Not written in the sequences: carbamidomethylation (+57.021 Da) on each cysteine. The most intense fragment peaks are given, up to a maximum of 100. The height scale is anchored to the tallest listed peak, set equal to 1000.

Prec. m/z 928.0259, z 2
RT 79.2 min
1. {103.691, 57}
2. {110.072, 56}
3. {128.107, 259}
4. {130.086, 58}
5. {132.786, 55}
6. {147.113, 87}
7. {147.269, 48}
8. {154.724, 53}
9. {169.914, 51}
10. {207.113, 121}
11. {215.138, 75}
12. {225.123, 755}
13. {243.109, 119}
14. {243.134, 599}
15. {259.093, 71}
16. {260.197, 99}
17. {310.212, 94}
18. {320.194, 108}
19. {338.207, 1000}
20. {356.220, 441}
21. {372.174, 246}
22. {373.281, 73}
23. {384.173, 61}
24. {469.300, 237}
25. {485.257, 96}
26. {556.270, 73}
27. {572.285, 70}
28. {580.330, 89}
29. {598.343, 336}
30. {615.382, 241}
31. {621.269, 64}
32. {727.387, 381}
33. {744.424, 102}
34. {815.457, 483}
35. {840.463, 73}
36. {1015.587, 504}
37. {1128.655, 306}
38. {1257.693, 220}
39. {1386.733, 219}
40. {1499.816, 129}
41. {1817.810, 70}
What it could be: {"(+42.01)-LSLLEELSLAENQLLK": "90%"}
Formula: C83H143N19O28 | Calculated monoisotopic mass: 1854.0350 Da | Precursor mass error: +1.2 ppm | Intensity explained: 88% | Bonds covered: 12 of 15 | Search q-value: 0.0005 | Protein's organism: Homo sapiens | Observed mass: 1854.037 Da | Order taken from the database: L1-S2, S8-L9, N12-Q13
Ion assignments:
128.107 a1+
130.086 y1-NH3+
147.113 y1+
215.138 a2+
225.123 b2-H2O+
243.109 int. NQ
243.134 b2+
259.093 int. EE
260.197 y2+
338.207 b3-H2O+
356.220 b3+
372.174 int. LEE
373.281 y3+
469.300 b4+
485.257 int. LLEE
580.330 b5-H2O+
598.343 b5+
615.382 y5+
727.387 b6+
744.424 y6+
815.457 y7+
840.463 b7+
1015.587 y9+
1128.655 y10+
1257.693 y11+
1386.733 y12+
1499.816 y13+

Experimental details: Taxon: Homo sapiens. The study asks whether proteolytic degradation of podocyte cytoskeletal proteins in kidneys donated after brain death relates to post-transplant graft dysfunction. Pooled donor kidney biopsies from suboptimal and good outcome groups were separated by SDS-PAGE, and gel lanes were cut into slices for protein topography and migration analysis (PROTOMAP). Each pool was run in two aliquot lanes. Sample details: run type: fraction series; material: kidney cortex biopsy, pooled; fraction: gel slice 17. Cleaved with trypsin. The peptides were measured on Q Exactive HF.